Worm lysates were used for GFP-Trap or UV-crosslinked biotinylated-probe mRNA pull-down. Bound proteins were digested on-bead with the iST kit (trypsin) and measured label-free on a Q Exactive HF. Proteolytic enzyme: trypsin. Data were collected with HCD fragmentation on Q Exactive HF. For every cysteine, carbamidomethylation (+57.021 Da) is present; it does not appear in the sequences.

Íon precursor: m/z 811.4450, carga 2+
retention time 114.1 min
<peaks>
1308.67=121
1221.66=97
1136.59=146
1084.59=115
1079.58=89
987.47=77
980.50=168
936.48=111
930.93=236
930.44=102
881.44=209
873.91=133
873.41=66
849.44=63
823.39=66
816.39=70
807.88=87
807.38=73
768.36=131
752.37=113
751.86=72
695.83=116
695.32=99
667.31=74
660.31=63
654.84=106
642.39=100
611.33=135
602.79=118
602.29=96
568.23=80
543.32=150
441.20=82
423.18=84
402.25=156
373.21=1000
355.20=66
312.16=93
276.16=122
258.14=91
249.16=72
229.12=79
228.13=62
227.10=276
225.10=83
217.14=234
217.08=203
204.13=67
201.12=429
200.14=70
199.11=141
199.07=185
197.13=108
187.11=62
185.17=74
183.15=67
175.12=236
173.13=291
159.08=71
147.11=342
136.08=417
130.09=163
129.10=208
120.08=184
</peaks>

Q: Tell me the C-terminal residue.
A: Lysine, symbol K.

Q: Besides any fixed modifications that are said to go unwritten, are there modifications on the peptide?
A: No modifications to list.

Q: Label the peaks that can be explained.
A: 147.11 (y1 +K), 276.16 (y2 +E), 373.21 (y3 +P), 543.32 (y5 +GL), 642.39 (y6 +V), 1084.59 (y10), 1221.66 (y11 +H), 611.33 (y11++), 1308.67 (y12 +S), 654.84 (y12++), 201.12 (b2 +SL), 768.36 (b7), 881.44 (b8 +L), 980.50 (b9 +V), 1079.58 (b10 +V), 1136.59 (b11 +G), 129.10 (y1-H2O), 130.09 (y1-NH3), 258.14 (y2-H2O), 355.20 (y3-H2O), 173.13 (a2), 199.11 (int. PE-CO), 225.10 (int. SH), 227.10 (int. PE), 229.12 (int. DL)

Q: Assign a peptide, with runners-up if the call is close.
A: SLISHDDLVVGLPEK
Match probability: 99%

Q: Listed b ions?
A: b2, b7, b8, b9, b10 and b11.

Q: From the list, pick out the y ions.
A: y1, y2, y3, y5, y6, y10, y11 and y12.

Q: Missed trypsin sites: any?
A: Count: 0.

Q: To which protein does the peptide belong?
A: Nuclear anchorage protein 1 (anc-1, Q9N4M4, Caenorhabditis elegans), residues 3329 to 3343.